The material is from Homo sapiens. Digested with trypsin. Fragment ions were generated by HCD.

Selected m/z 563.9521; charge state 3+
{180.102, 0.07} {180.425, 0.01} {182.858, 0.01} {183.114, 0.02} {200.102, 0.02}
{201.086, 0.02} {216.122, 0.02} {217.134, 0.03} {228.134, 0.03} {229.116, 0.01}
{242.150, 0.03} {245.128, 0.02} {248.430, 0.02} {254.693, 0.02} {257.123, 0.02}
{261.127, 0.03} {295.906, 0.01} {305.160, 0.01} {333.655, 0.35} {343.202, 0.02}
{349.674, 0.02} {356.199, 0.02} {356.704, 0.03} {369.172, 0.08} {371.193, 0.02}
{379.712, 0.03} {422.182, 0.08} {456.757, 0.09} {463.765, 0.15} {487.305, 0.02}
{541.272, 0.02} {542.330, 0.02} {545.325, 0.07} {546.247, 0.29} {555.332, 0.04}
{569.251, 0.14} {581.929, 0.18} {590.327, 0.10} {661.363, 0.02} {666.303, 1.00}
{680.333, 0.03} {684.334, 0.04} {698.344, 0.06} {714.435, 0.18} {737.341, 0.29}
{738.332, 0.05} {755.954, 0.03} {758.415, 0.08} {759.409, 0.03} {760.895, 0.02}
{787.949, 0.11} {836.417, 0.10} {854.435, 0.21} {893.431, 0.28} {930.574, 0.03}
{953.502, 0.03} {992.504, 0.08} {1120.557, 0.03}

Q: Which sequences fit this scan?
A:
  GLAEAQGAVGVAPFC[Carbamidomethyl]SR: 99%

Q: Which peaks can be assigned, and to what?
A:
AQ internal 200.102
AE internal 201.086
GAV internal 228.134
b_3 242.150
y_2-NH3 245.128
AQG internal 257.123
y_5^2+ 333.655
y_6^2+ 369.172
b_4 371.193
y_3 422.182
y_4 569.251
y_5 666.303
b_8-H2O 680.333
b_8 698.344
y_6 737.341
b_10 854.435
y_8 893.431
b_11 953.502
y_9 992.504
y_11 1120.557

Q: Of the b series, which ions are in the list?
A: b3, b4, b8, b10 and b11.

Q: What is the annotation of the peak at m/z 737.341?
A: The identity of the m/z 737.341 peak is y_6: the last 6 residues (APFCSR), charge 1+.

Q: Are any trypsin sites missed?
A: Zero missed sites.